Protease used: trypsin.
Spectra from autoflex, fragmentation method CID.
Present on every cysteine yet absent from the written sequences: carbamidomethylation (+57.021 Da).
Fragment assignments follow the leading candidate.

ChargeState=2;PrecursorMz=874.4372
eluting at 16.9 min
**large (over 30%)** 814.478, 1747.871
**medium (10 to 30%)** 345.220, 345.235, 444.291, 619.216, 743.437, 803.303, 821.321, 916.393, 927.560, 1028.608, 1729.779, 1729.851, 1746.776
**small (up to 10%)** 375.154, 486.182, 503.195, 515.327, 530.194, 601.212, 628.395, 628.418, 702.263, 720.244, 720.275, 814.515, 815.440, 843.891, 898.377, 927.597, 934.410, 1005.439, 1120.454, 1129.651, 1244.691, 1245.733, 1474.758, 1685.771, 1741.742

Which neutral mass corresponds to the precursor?
The m/z less the proton mass (1.00728), all multiplied by 2, is 1746.860 Da.

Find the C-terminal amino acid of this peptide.
Arginine (R).

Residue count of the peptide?
17 amino acid residues.

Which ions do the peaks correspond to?
y3 345.220
b4 375.154
y4 444.291
b5-H2O 486.182
y5 515.327
b6-H2O 601.212
b6 619.216
y6 628.418
b7-H2O 702.263
b7 720.275
y7 743.437
b8-H2O 803.303
y8 814.478
b8 821.321
b9-H2O 916.393
y9 927.560
b9 934.410
b10 1005.439
y10 1028.608
b11 1120.454
y11 1129.651
y12 1244.691
y14 1474.758
parent 1747.871

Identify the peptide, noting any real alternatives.
SGETEDTTIADIAVGLR, 0.99

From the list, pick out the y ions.
y3, y4, y5, y6, y7, y8, y9, y10, y11, y12 and y14.

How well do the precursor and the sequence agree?
By calculation the m/z is 874.4391, which means an error of -2.1 ppm.

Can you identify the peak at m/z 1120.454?
For m/z 1120.454, the assignment is b11: the first 11 residues (SGETEDTTIAD), charge 1+.